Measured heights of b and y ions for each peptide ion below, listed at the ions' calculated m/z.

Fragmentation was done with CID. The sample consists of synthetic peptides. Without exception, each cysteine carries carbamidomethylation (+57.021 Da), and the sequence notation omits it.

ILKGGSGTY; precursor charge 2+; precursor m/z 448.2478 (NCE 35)
182.081	158	y1
227.175	294	b2
235.160	1	b5^2
283.129	29	y2
307.187	1	b7^2
335.164	8	y7^2
340.150	14	y3
355.270	20	b3
357.711	33	b8^2
391.706	6	y8^2
412.292	8	b4
427.182	8	y4
469.313	18	b5
484.204	4	y5
541.225	91	y6
556.345	17	b6
613.367	29	b7
669.320	999	y7
714.414	271	b8
782.404	151	y8

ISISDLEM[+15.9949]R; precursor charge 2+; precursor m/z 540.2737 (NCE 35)
175.119	21	y1
201.123	188	b2
282.644	1	y4^2
314.207	26	b3
322.154	92	y2
340.158	2	y5^2
401.239	105	b4
440.216	526	y7^2
451.197	228	y3
483.732	73	y8^2
516.266	106	b5
564.281	198	y4
629.350	42	b6
679.308	374	y5
758.393	27	b7
766.340	999	y6
879.424	551	y7
905.428	20	b8
966.456	202	y8

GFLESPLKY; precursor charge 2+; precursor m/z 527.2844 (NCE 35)
182.081	290	y1
205.097	168	b2
310.176	201	y2
318.181	218	b3
368.697	1	y6^2
423.260	18	y3
425.239	308	y7^2
436.747	84	b8^2
447.224	294	b4
498.774	30	y8^2
520.313	244	y4
534.256	43	b5
607.345	498	y5
631.309	15	b6
736.388	576	y6
744.393	339	b7
849.472	479	y7
872.488	999	b8

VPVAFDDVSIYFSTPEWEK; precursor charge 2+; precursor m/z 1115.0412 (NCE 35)
367.234	29	b4
462.235	93	y3
514.302	62	b5
591.277	21	y4
593.774	4	y9^2
629.329	106	b6
650.316	3	y10^2
688.330	627	y5
743.367	2	y12^2
744.356	274	b7
789.378	278	y6
800.880	3	y13^2
843.425	183	b8
858.394	25	y14^2
876.410	410	y7
930.457	33	b9
1023.478	507	y8
1043.541	144	b10
1186.542	999	y9
1206.604	89	b11
1299.626	242	y10
1353.672	87	b12
1386.658	769	y11
1440.705	27	b13
1485.726	160	y12
1541.752	30	b14
1600.753	125	y13
1638.805	1	b15
1715.780	172	y14
1767.848	15	b16
1862.848	114	y15
1933.885	95	y16
1953.927	9	b17

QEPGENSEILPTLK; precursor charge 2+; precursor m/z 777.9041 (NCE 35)
258.108	24	b2
260.197	4	y2
355.161	1	b3
361.245	4	y3
407.258	1	y7^2
412.183	1	b4
458.297	167	y4
541.225	6	b5
571.381	74	y5
572.316	18	y10^2
649.354	999	y12^2
655.268	3	b6
684.465	30	y6
713.875	7	y13^2
742.300	3	b7
813.508	18	y7
871.343	5	b8
900.540	37	y8
984.427	10	b9
1014.583	61	y9
1097.511	38	b10
1143.626	5	y10
1194.564	1	b11
1200.647	5	y11
1295.611	1	b12
1297.700	175	y12
1408.695	3	b13
1426.742	1	y13

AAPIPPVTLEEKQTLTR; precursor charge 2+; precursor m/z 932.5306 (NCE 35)
276.167	1	y2
353.218	16	b4
389.251	2	y3
450.271	6	b5
490.298	6	y4
547.324	1	b6
559.314	1	y9^2
609.838	2	y10^2
618.357	16	y5
623.856	1	b12^2
646.392	10	b7
659.372	3	y11^2
707.899	6	y12^2
738.409	3	b14^2
746.452	17	y6
747.440	31	b8
756.425	999	y13^2
812.967	6	y14^2
845.475	4	b16^2
860.524	17	b9
861.493	273	y15^2
875.495	15	y7
897.012	13	y16^2
989.567	8	b10
1004.537	21	y8
1117.621	14	y9
1118.609	12	b11
1218.669	26	y10
1246.704	3	b12
1317.737	3	y11
1374.763	1	b13
1414.790	31	y12
1475.810	2	b14
1511.843	228	y13
1588.895	3	b15
1624.927	4	y14
1689.942	2	b16
1721.980	1	y15

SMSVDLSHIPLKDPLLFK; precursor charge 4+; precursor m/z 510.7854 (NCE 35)
147.113	1	y1
204.136	1	y3^2
219.080	39	b2
260.678	1	y4^2
287.513	1	y7^3
294.181	2	y2
306.112	4	b3
309.205	9	y5^2
325.208	1	y8^3
357.558	2	y9^3
366.718	9	y6^2
395.253	2	y10^3
405.180	2	b4
407.265	3	y3
429.195	1	b8^2
430.766	3	y7^2
436.904	4	b12^3
440.939	7	y11^3
469.950	9	y12^3
475.247	9	b13^3
487.308	4	y8^2
520.207	3	b5
520.349	3	y4
534.263	1	b10^2
535.834	22	y9^2
545.987	25	y14^3
579.010	30	y15^3
582.987	1	b16^3
590.805	1	b11^2
592.376	4	y10^2
608.021	999	y16^3
617.402	20	y5
632.010	1	b17^3
633.291	2	b6
651.701	38	y17^3
660.906	9	y11^2
704.422	13	y12^2
712.366	3	b13^2
720.323	1	b7
732.429	7	y6
760.893	4	b14^2
760.964	4	y13^2
818.477	44	y14^2
857.382	1	b8
860.524	1	y7
868.011	1	y15^2
911.527	1	y16^2
947.511	1	b17^2
973.608	1	y8
977.048	1	y17^2
1070.661	1	y9
1180.603	1	b11
1183.745	1	y10

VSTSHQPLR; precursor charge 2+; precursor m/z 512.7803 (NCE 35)
175.119	202	y1
187.108	87	b2
257.161	8	y4^2
288.155	32	b3
288.203	32	y2
325.690	434	y5^2
369.182	329	b7^2
369.206	329	y6^2
375.187	66	b4
385.256	999	y3
419.730	607	y7^2
425.725	56	b8^2
463.246	959	y8^2
640.305	649	b6
650.373	451	y5
737.358	300	b7
737.405	300	y6
838.453	188	y7
850.442	207	b8
925.485	41	y8

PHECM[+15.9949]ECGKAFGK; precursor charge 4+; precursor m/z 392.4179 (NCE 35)
118.063	3	b2^2
147.113	47	y1
176.105	13	y3^2
182.584	27	b3^2
184.116	2	y5^3
203.124	6	y6^3
204.134	80	y2
211.624	64	y4^2
235.119	777	b2
256.467	37	y7^3
262.600	232	b4^2
275.671	21	y5^2
299.481	22	y8^3
304.182	295	y6^2
336.117	255	b5^2
348.493	147	y9^3
351.203	151	y3
364.162	185	b3
382.477	108	b9^3
384.197	999	y7^2
400.639	84	b6^2
401.837	246	y10^3
406.156	6	b10^3
422.240	227	y4
444.851	776	y11^3
448.718	710	y8^2
455.179	122	b11^3
474.186	97	b12^3
480.654	154	b7^2
509.165	46	b8^2
522.236	836	y9^2
524.192	215	b4
550.335	14	y5
573.212	31	b9^2
602.251	122	y10^2
607.356	53	y6
608.731	59	b10^2
666.773	9	y11^2
671.228	50	b5
682.265	40	b11^2
767.387	9	y7
800.270	15	b6
896.429	6	y8
960.301	6	b7
1017.322	4	b8